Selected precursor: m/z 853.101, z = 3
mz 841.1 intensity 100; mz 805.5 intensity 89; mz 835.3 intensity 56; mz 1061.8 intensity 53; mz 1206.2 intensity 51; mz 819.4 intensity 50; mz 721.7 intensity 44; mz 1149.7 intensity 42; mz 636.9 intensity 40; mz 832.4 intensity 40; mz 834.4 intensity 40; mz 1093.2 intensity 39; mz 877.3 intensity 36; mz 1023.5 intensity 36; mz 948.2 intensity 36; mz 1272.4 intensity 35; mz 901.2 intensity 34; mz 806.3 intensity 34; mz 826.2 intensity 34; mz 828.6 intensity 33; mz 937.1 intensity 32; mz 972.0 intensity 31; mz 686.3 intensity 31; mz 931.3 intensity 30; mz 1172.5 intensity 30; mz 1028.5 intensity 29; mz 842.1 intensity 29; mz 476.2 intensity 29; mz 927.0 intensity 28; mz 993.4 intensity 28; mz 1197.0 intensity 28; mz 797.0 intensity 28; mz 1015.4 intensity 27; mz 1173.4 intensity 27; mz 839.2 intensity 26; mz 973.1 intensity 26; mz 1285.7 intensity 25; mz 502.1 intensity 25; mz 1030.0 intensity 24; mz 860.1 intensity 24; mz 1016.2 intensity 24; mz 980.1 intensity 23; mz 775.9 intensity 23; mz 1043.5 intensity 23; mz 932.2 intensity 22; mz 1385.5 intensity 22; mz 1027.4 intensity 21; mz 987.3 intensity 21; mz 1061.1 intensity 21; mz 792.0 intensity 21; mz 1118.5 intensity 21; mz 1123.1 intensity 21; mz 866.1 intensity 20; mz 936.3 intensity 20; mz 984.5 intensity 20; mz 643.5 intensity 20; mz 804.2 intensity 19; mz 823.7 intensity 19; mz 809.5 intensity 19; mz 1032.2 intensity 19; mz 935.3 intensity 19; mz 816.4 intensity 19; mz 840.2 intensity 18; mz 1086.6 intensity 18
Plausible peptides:
* TNVGDEGGFAPNILENNEALELLK (90%)
Chemical formula: C111H177N29O40; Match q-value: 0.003; Peptide ends: one end was not made by the enzyme
Assignments: 502.1 y4 | 636.9 b13++ | 643.5 y11++ | 686.3 y6 | 805.5 y14++ | 841.1 y15++ | 877.3 b9 | 931.3 b10-NH3 | 932.2 b10-NH3 isotope | 936.3 b18++ | 948.2 b10 | 972.0 b19++ | 1028.5 b20++ | 1043.5 y9 | 1093.2 b21++ or y20++ | 1149.7 b22++ | 1172.5 y10 | 1173.4 y10 isotope | 1197.0 b23-H2O++ | 1206.2 b23++ | 1272.4 b13 | 1285.7 y11 | 1385.5 b14

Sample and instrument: Digestion enzyme: trypsin. The data were collected using CID fragmentation. Fragments were measured at unit resolution, so match them within 0.5 m/z.